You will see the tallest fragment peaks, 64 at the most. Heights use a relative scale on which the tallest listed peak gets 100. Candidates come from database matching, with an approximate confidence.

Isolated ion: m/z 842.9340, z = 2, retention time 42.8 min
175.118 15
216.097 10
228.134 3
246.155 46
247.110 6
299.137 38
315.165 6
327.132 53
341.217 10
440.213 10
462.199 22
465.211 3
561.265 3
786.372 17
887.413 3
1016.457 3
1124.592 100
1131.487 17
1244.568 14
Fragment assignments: y1 = 175.118, b2 = 216.097, int QV = 228.134, int VM[Oxidation] = 247.110, b3 = 315.165, b4 = 462.199, b5 = 561.265, y11 = 1124.592
Suggested sequence: SQVM[Oxidation]VPFQVAAAGAHR
Confidence: 0.90
Mods: oxidation on M4
Molecular formula: C73H117N23O21S
Calculated monoisotopic mass: 1683.8515 Da
Error: +1.1 ppm
Matched intensity: 44%
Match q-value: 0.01
Precursor neutral mass: 1683.853 Da
Order not fixed by the main ion series: S1-Q2, P6-H15

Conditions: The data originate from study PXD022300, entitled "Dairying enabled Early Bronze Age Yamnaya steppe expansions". Experimental condition: organism: Homo sapiens; material: dental calculus (ancient). Proteolysis: trypsin. These spectra were measured on Q Exactive HF.